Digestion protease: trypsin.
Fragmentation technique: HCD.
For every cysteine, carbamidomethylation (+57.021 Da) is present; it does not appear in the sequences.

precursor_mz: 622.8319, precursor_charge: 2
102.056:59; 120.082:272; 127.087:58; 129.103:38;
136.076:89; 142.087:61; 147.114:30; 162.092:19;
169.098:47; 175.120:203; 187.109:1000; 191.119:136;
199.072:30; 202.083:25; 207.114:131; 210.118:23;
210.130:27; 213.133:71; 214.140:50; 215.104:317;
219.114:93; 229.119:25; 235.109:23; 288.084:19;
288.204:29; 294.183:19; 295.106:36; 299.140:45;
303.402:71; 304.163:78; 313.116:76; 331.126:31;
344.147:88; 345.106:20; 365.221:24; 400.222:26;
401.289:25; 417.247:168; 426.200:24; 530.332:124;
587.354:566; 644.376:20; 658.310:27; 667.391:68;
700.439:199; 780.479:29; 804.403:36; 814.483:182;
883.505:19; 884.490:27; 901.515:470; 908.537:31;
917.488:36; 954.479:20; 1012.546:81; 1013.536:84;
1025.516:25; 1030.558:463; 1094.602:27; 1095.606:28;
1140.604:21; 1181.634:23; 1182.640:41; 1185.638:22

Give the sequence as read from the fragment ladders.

Precursor m/z 622.8319, charge 2+, neutral mass 1243.649 Da.

From the C-terminus, the y series, with water plus one proton (19.018) as its origin:
y1 175.120: +156.102 = R
y2 304.163: +129.043 = E
y3 417.247: +113.084 = L/I
y4 530.332: +113.085 = L/I
y5 587.354: +57.022 = G
y6 700.439: +113.085 = L/I
y7 814.483: +114.044 = N
y8 901.515: +87.032 = S
y9 1030.558: +129.043 = E
The last y ion falls 214.10 short of MH+, which corresponds to a gap consistent with D + V

b ladder (N-terminus first), start = proton (1.007):
b2 215.104: +214.097 = a gap consistent with D + V
b3 344.147: +129.043 = E
b(n) 658.310: +314.163 = a gap consistent with K + W

Putting the steps together: [gap 214.097]ESNLGLLER. This is not a full sequence. Each L may be isoleucine.

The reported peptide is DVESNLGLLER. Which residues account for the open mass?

- DV: calculated 214.095, observed 214.097
The peptide's calculated mass is 1243.641 Da.

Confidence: confident, 99%
Interpreted peaks: [(102.056, "imm(E)"), (175.120, "y1"), (187.109, "a2"), (202.083, "int(SN)"), (215.104, "b2"), (229.119, "int(VE)"), (294.183, "y5²⁺"), (304.163, "y2"), (313.116, "int(ESN-H2O)"), (331.126, "int(ESN)"), (344.147, "b3"), (400.222, "y3-NH3"), (417.247, "y3"), (530.332, "y4"), (587.354, "y5"), (658.310, "b6"), (700.439, "y6"), (814.483, "y7"), (883.505, "y8-H2O"), (884.490, "y8-NH3"), (901.515, "y8"), (1012.546, "y9-H2O"), (1013.536, "y9-NH3"), (1030.558, "y9")]